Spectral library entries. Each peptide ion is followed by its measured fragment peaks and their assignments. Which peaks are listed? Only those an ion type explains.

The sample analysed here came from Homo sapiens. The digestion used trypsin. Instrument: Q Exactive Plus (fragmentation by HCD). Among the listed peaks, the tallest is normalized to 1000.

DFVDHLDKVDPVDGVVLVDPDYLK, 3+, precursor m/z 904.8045
1332.7086 : 224 <y12>
1217.6766 : 243 <y11>
1184.5695 : 409 <b10>
1069.5323 : 110 <b9>
1061.5886 : 632 <y9>
1039.5186 : 103 <b19(2+)>
962.5211 : 574 <y8>
875.9313 : 246 <b16(2+)>
849.4321 : 392 <y7>
842.3764 : 111 <b7>
826.4006 : 500 <b15(2+)>
817.4339 : 107 <y22(3+)>
777.3663 : 251 <b14(2+) iso1>
776.8704 : 226 <b14(2+)>
750.3674 : 296 <y6>
748.3620 : 243 <b13(2+)>
727.3420 : 103 <b6>
690.8415 : 269 <b12(2+)>
641.3125 : 125 <b11(2+)>
635.3400 : 1000 <y5>
614.2614 : 107 <b5>
592.7817 : 169 <b10(2+)>
423.2612 : 89 <y3>
312.1547 : 210 <internal VDP>
263.1029 : 143 <b2>
235.1082 : 133 <a2>
147.1129 : 93 <y1>
136.0757 : 221 <imm(Y)>
129.1027 : 107 <y1-H2O>
Confidence: 0.90